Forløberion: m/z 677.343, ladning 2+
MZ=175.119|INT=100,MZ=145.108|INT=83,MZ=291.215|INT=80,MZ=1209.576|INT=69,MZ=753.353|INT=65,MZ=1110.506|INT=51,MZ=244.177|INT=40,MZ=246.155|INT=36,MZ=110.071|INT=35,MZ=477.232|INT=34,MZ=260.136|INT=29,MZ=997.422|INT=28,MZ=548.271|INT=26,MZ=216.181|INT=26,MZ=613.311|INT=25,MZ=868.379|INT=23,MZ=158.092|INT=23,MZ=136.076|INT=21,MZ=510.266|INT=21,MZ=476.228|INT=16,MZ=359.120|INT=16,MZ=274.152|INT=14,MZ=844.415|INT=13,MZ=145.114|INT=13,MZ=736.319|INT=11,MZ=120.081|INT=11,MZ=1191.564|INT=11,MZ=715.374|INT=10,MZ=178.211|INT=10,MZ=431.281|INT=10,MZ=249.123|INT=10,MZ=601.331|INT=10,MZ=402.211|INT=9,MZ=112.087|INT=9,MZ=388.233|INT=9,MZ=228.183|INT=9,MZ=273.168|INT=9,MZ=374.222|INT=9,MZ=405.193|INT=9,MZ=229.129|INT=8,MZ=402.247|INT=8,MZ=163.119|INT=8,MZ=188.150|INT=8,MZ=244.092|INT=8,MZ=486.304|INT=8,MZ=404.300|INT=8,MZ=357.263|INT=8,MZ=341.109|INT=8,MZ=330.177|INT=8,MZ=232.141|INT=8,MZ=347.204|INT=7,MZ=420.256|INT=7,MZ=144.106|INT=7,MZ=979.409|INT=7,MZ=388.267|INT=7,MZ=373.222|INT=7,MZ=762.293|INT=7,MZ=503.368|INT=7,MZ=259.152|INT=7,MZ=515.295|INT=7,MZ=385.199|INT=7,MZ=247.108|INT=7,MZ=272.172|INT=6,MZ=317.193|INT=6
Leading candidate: [iTRAQ4plex]-VIEDNEYTAR
Est. probability: 0.99
Other contenders: none
Formula: C55[13C]3H92N15[15N]O21
Calculated mass: 1352.6694 Da
Cleavages seen: 9 of 9
From protein: Tyrosine-protein kinase Lyn (Lyn, P25911)
Protein positions: 391-400
Protein's organism: Mus musculus
Order taken from the database: none
Annotated peaks: {"immonium R-NH3": 112.087, "immonium Y": 136.076, "whole tag": 145.108, "y(1)-NH3": 158.092, "y(1)": 175.119, "a(1)": 216.181, "y(2)-NH3": 229.129, "NE internal": 244.092, "b(1)": 244.177, "y(2)": 246.155, "y(3)-NH3": 330.177, "EDN-H2O internal": 341.109, "y(3)": 347.204, "b(2)": 357.263, "EDN internal": 359.120, "b(3)": 486.304, "y(4)": 510.266, "b(4)": 601.331, "b(5)": 715.374, "y(6)-NH3": 736.319, "y(6)": 753.353, "b(6)": 844.415, "y(7)": 868.379, "y(8)-H2O": 979.409, "y(8)": 997.422, "y(9)": 1110.506}

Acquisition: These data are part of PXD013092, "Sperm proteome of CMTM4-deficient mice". The sample originates from Mus musculus. The digestion used trypsin. Instrument of acquisition: Q Exactive.